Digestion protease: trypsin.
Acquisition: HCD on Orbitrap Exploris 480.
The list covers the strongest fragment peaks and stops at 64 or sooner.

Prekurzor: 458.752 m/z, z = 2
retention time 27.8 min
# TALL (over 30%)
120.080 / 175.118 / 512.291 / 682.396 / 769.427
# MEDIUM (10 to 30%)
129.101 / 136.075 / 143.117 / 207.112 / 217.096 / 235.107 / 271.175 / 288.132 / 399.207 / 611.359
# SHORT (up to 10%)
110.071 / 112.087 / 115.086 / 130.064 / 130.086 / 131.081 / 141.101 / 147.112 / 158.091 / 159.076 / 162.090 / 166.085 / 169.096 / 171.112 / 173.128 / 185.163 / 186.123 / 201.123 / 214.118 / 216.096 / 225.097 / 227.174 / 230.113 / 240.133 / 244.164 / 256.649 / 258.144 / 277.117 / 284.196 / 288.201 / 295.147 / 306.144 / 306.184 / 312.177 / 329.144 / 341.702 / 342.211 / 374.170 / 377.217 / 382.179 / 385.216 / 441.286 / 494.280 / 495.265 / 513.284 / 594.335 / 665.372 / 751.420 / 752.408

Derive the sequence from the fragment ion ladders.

The precursor ion at m/z 458.752 carries charge 2+, so its neutral mass is 915.489 Da.

The y ions, taken from the C-terminus, build up from water plus a proton (19.018):
y1 175.118: +156.100 = R
y2 312.177: +137.059 = H
y3 399.207: +87.030 = S
y4 512.291: +113.084 = L/I
y5 611.359: +99.068 = V
y6 682.396: +71.037 = A
y7 769.427: +87.031 = S
Spacing between the final y ion and MH+: 147.07 = F

Stepping through the b ions from the N-terminus, beginning from a proton (1.007):
b2 235.107: +234.100 = a gap, perhaps A + Y, or F + S, or H + P
b3 306.144: +71.037 = A

Record: peptide FSAVISHR, matched; mass 915.493 Da, calculated. The steps do not tell L from I, so the letters chosen there are not shown by the ladders.

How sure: 0.99
Matched peaks:
175.118: y1
312.177: y2
399.207: y3
512.291: y4
256.649: y4(2+)
611.359: y5
306.184: y5(2+)
682.396: y6
341.702: y6(2+)
769.427: y7
385.216: y7(2+)
235.107: b2
306.144: b3
158.091: y1-NH3
295.147: y2-NH3
382.179: y3-NH3
494.280: y4-H2O
495.265: y4-NH3
594.335: y5-NH3
665.372: y6-NH3
751.420: y7-H2O
752.408: y7-NH3
217.096: b2-H2O
288.132: b3-H2O
207.112: a2
131.081: int(SA-CO)
143.117: int(AV-CO)
159.076: int(SA)
171.112: int(AV)
173.128: int(IS-CO)
201.123: int(IS)
225.097: int(SH)
240.133: int(SAV-H2O)
258.144: int(SAV)
284.196: int(AVI)
110.071: H immonium
112.087: R-NH3 immonium
120.080: F immonium